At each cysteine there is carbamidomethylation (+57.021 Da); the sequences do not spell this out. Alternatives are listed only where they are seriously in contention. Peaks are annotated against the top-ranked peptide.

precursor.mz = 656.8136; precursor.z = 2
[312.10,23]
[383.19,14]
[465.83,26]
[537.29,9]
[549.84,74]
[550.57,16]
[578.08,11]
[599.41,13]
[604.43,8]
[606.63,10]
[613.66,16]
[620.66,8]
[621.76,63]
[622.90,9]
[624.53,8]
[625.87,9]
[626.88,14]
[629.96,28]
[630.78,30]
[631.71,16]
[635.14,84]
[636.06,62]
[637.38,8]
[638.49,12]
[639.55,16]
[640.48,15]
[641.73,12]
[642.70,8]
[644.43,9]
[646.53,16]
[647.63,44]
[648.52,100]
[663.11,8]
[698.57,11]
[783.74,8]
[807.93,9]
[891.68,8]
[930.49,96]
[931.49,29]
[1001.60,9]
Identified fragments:
mz,ion
930.49,y7
549.84,y9++
647.63,precursor-H2O++
931.49,y7 isotope
465.83,y7++
312.10,b3
383.19,b4
599.41,y4
1001.60,y8
Best candidate: [+43.0058]-GNPAPSFHWTR, likely, 70%; else another sequence or form, unlikely, 30%

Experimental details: The sample was obtained from Mus musculus. Enzyme: trypsin. Fragmentation was carried out by CID, with Orbitrap Fusion ETD as the instrument. MS2 resolution: low (0.5 m/z tolerance).